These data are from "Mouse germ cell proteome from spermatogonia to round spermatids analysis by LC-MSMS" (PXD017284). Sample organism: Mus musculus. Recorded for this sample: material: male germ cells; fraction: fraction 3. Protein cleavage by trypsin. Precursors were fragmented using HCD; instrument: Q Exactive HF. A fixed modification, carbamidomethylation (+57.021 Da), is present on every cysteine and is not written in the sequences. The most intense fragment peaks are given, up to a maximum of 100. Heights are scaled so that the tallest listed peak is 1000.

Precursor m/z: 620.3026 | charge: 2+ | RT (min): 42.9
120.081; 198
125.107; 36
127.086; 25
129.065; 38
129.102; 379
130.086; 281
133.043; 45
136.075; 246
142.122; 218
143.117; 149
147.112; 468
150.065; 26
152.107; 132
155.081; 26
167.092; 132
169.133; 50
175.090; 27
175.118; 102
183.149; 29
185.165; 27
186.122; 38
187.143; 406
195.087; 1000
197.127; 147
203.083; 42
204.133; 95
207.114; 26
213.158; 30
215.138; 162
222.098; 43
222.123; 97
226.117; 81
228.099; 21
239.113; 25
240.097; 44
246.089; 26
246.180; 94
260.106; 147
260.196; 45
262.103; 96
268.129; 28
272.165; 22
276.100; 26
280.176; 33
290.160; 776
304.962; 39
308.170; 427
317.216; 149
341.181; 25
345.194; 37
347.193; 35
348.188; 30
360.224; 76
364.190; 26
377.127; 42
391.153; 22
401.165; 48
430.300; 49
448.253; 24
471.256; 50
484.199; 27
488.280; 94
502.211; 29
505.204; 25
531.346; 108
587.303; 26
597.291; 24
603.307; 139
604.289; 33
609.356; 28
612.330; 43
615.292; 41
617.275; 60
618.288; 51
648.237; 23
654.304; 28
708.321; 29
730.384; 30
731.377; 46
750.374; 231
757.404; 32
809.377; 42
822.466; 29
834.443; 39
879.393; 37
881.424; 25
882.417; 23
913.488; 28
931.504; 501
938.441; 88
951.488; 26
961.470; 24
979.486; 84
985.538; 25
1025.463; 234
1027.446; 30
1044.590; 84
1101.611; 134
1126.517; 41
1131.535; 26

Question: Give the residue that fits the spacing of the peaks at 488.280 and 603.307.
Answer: The spacing of 115.027 matches aspartate (D), whose residue mass is 115.027.

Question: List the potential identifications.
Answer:
  LTSGMFDQNVK (confidence 99%)

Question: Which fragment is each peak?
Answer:
120.081	immonium F
129.102	y1-H2O
130.086	y1-NH3
147.112	y1
187.143	a2
197.127	b2-H2O
215.138	b2
246.180	y2
276.100	int SGM
341.181	b4-H2O
360.224	y3
471.256	y4-NH3
488.280	y4
505.204	int FDQN
603.307	y5
750.374	y6
881.424	y7
938.441	y8
1025.463	y9
1126.517	y10

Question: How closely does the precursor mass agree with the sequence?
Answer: The deviation from the calculated m/z of 620.3055 is -4.7 ppm.

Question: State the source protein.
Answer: A-kinase anchor protein 17B (Akap17b, A2A3V1), residues 862 to 872.

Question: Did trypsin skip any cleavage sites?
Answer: No site was missed.

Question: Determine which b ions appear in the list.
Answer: b2.